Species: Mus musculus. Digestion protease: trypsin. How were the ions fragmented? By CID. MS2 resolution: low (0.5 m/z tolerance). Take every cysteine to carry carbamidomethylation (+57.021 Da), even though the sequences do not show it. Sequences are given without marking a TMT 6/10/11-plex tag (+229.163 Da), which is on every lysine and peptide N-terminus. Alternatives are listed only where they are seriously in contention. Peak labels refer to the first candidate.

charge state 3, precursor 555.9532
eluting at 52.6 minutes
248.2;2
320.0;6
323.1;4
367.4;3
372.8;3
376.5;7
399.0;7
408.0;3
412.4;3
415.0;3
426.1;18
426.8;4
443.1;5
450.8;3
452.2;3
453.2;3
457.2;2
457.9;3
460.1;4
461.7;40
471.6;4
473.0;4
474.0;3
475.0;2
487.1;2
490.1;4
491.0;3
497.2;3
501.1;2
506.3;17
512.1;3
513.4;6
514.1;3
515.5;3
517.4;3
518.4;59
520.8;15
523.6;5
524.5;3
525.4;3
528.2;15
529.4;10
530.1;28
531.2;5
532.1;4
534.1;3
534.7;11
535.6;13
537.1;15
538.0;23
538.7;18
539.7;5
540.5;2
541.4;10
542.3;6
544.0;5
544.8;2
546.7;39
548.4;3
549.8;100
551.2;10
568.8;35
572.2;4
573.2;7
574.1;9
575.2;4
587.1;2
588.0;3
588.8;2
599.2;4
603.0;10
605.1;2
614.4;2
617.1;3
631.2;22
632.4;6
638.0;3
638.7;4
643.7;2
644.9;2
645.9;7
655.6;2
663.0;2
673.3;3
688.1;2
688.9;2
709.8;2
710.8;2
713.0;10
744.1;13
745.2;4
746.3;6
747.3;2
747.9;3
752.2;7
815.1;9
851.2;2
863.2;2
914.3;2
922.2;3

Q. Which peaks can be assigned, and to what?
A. 530.1 -> y4, 631.2 -> y5 +T, 914.3 -> y8 +VAL, 537.1 -> b2 +FC, 752.2 -> b4 +SQ, 426.1 -> b5^2 +V, 461.7 -> b6^2 +A, 518.4 -> b7^2 +L, 568.8 -> b8^2 +T, 549.8 -> parent-H2O^3, 531.2 -> y4+i

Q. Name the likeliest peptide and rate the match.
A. {"FCSQVALTPEER": "98%"}

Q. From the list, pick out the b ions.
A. b2, b4, b5, b6, b7 and b8.

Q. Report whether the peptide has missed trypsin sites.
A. There are none.

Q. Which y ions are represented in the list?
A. y4, y5 and y8.

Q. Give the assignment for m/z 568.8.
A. m/z: 568.8 | Ion: b8^2 | Description: the first 8 residues (FCSQVALT), charge 2+